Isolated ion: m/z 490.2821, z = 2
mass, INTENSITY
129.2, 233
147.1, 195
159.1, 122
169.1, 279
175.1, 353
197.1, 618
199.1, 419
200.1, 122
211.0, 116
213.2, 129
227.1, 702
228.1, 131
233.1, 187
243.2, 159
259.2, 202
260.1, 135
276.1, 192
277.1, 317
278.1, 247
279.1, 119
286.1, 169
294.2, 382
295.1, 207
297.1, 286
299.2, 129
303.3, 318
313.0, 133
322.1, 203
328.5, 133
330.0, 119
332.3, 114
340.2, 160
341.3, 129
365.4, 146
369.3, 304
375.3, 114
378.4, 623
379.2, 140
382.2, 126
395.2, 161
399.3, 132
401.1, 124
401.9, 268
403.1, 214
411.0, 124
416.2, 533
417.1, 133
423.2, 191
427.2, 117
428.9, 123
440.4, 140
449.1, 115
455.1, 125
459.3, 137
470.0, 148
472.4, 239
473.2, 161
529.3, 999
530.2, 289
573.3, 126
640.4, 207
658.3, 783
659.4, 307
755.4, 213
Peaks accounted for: 529.3 -> y4, 658.3 -> y5, 378.4 -> y6(2+), 197.1 -> a2, 416.2 -> y3, 294.2 -> a3, 175.1 -> y1, 303.3 -> y2, 659.4 -> y5 iso1, 530.2 -> y4 iso1, 755.4 -> y6, 640.4 -> y5-H2O, 322.1 -> b3, 286.1 -> y2-NH3, 417.1 -> y3 iso1
Peptide candidates:
1. [Dehydrated]-ELPELLQR 99%
Molecular formula: C44H74N12O13
Calculated monoisotopic mass: 978.5498 Da
Explained intensity: 41%
Cleavages seen: 6 of 7
From protein: Programmed cell death 6-interacting protein (Pdcd6ip, Q9WU78)
Position in protein: 439-446
Precursor neutral mass: 978.550 Da
Residues the ladder does not order: E1-L2

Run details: This one is from Mus musculus. Conditions of this sample: material: spinal cord lysate; extract: SDS-PAGE gel slice, in-gel trypsin digest. The spectra were recorded on Orbitrap Fusion Lumos. MS2 resolution: low (0.5 m/z tolerance).